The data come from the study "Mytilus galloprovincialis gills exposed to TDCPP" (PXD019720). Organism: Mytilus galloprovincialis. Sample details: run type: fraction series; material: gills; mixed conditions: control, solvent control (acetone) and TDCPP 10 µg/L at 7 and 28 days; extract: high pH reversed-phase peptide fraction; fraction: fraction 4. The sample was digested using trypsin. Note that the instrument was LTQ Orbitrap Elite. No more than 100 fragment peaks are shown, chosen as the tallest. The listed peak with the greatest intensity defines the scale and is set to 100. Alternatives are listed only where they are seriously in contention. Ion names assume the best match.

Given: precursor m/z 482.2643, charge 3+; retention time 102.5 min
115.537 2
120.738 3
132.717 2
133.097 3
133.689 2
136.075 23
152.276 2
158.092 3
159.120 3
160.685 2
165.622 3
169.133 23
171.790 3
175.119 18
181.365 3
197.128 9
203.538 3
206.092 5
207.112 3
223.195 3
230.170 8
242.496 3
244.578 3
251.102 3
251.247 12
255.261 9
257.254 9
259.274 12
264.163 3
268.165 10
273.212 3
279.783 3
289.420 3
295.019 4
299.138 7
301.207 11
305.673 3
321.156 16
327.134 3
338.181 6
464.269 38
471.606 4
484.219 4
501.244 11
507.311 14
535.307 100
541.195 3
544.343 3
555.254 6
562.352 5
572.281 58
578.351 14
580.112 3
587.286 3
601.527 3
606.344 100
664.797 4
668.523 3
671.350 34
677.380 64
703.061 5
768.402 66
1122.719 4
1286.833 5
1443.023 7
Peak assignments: 136.075 Y immonium, 158.092 y1-NH3, 169.133 int. PV-CO, 175.119 y1, 197.128 int. PV, 230.170 whole tag, 268.165 int. APV, 273.212 a1, 299.138 int. YY-CO, 301.207 b1, 321.156 y2-NH3, 327.134 int. YY, 338.181 y2, 464.269 b2, 484.219 y3-NH3, 501.244 y3, 507.311 a3, 535.307 b3, 555.254 y4-NH3, 572.281 y4, 578.351 a4, 606.344 b4, 671.350 y5, 677.380 b5, 768.402 y6
Best candidate: [+229.1629]-AYAAAPVAYYR [confident]
Formula: C66[13C]4H102N15[15N]O17 | Mass error: -0.2 ppm | Share of listed intensity explained: 80% | Cleavages seen: 10 of 10 | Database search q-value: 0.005 | Protein: Collagen, type IV, alpha (MGAL_10B056450, A0A8B6EZ83) | Location: 70-80 | Species: Mytilus galloprovincialis | Observed mass: 1443.771 Da | Termini: one end was not made by the enzyme